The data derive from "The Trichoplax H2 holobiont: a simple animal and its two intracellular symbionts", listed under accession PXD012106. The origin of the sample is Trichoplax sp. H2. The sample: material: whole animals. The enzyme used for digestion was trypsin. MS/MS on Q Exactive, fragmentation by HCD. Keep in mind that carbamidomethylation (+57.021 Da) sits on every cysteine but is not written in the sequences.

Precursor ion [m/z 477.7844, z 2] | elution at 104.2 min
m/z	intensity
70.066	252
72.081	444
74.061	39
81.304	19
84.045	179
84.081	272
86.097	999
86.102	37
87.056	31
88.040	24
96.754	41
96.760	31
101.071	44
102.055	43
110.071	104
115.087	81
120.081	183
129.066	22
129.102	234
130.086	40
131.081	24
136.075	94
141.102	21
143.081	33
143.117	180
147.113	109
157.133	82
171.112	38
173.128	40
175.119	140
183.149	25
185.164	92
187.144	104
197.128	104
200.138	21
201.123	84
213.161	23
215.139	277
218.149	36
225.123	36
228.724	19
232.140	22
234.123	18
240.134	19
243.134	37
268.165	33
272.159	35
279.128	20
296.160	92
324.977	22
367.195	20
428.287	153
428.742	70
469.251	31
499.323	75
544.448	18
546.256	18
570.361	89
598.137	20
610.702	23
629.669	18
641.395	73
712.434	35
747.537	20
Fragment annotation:
* 147.113 = y(1) +K
* 218.149 = y(2) +A
* 428.287 = y(4) +PI
* 499.323 = y(5) +A
* 570.361 = y(6) +A
* 641.395 = y(7) +A
* 712.434 = y(8) +A
* 243.134 = b(2) +EL
* 129.102 = y(1)-18
* 130.086 = y(1)-17
* 200.138 = y(2)-18
* 201.123 = y(2)-17
* 225.123 = b(2)-18
* 296.160 = b(3)-18
* 367.195 = b(4)-18
* 102.055 = a(1)
* 215.139 = a(2)
* 115.087 = int. AA-28
* 143.081 = int. AA
* 240.134 = int. AAP
* 70.066 = immonium P
* 84.045 = immonium E-18
* 84.081 = immonium K-17
* 86.097 = immonium L/I
Candidate: ELAAAAPIAK
Confidence: very strong, 99%
Mods: none | Formula: C43H75N11O13 | Calculated mass: 953.5546 Da | Share of listed intensity explained: 58% | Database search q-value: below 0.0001 | Protein match: CD109 antigen (TRIADDRAFT_55768, B3RVT5) | Residues: 1095-1104 | Neutral mass: 953.554 Da | Residues whose order the peaks leave open: E1-L2, P7-I8